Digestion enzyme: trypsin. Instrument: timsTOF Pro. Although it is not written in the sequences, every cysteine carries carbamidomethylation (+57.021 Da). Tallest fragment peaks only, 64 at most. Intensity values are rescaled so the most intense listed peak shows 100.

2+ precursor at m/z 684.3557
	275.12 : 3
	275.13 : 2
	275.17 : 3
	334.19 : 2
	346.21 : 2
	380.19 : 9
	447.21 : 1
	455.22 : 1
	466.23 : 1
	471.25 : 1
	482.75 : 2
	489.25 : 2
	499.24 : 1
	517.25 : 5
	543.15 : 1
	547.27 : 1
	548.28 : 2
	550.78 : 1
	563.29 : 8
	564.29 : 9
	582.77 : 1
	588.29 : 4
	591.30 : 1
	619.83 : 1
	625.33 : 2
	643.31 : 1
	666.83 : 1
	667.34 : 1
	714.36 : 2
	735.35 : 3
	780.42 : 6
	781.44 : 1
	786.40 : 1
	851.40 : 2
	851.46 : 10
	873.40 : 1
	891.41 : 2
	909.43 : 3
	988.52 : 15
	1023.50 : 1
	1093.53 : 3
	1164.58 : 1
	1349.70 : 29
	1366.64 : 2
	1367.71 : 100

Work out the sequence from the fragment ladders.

Precursor: m/z 684.3557; charge: 2+; neutral mass: 1366.697 Da.

The y ions, taken from the C-terminus, build up from water plus a proton (19.018):
y(n) 275.17: +256.15 = a gap that may be K + Q (this step gives no order)
y(n) 346.21: +71.04 = A
y(n) 780.42: +434.21 = an unread stretch
y(n) 851.46: +71.04 = A
y(n) 988.52: +137.06 = H
Gap from the last y ion to MH+: 379.18 = an unread stretch

b series read N-terminus first; origin at a proton (1.007):
b(n) 380.19: +379.18 = an unread stretch
b(n) 517.25: +137.06 = H
b(n) 588.29: +71.04 = A
b(n) 735.35: +147.06 = F
b(n) 909.43: +174.08 = a gap consistent with S + S
b(n) 1093.53: +184.10 = a gap that may be P + S (this step gives no order)
b(n) 1164.58: +71.05 = A
Going from the last b ion to the whole peptide (MH+ minus water): 185.11 = a gap that may be G + K (this step gives no order)

b 909.43 plus y 346.21 differs from the neutral mass plus two protons by 113.07 = L/I

The steps fix <gap 379.18>HAF<gap 174.08>LAA<gap 185.11>, where a mass stands for residues that they leave open. L is written for L/I.

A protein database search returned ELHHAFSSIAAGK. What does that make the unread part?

ELH accounts for the 379.18 gap (calc. 379.186).
SS accounts for the 174.08 gap (calc. 174.064).
GK accounts for the 185.11 gap (calc. 185.116).
Its calculated mass is 1366.699 Da, and the precursor gives 1366.697.

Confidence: 99%
Annotation: {"275.17": "y3", "346.21": "y4", "380.19": "b3", "455.22": "b8++", "489.25": "a4", "499.24": "b4-H2O", "517.25": "b4", "547.27": "b10++", "563.29": "y11++", "588.29": "b5", "619.83": "y12++", "735.35": "b6", "780.42": "y8", "851.46": "y9", "891.41": "b8-H2O", "909.43": "b8", "988.52": "y10", "1093.53": "b10", "1164.58": "b11", "1367.71": "prec"}